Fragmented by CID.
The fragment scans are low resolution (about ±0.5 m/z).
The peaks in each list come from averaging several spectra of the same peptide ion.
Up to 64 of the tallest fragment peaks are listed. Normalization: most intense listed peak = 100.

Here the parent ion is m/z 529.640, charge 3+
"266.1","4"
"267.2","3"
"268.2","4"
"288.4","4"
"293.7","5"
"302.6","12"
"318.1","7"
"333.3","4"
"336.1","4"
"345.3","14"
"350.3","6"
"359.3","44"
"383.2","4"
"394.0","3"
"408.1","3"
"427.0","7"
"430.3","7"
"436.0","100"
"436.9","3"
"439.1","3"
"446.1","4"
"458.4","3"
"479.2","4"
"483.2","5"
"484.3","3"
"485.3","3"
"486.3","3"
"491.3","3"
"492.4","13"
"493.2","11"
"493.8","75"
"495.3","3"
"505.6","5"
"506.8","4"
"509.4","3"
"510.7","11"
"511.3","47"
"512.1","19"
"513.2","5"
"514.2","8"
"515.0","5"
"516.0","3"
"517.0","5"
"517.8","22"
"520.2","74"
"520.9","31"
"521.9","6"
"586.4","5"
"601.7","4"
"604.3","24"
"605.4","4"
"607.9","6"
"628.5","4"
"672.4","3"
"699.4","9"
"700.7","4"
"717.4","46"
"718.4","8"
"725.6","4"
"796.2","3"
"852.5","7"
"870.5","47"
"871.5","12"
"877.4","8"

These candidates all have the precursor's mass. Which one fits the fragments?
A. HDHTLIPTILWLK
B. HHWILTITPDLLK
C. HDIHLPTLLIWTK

Choose A, HDHTLIPTILWLK. Matching the b and y ions to the spectrum gives 14 for A, 2 for B and 4 for C.

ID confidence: secure
Peak annotations: 436.0 = y7(2+) | 870.5 = y7 | 717.4 = b6 | 359.3 = b6(2+) | 604.3 = b5 | 492.4 = y8(2+) | 302.6 = b5(2+) | 871.5 = y7 M+1 | 699.4 = b6-18 | 718.4 = b6 M+1 | 605.4 = b5 M+1 | 491.3 = b4 | 672.4 = y5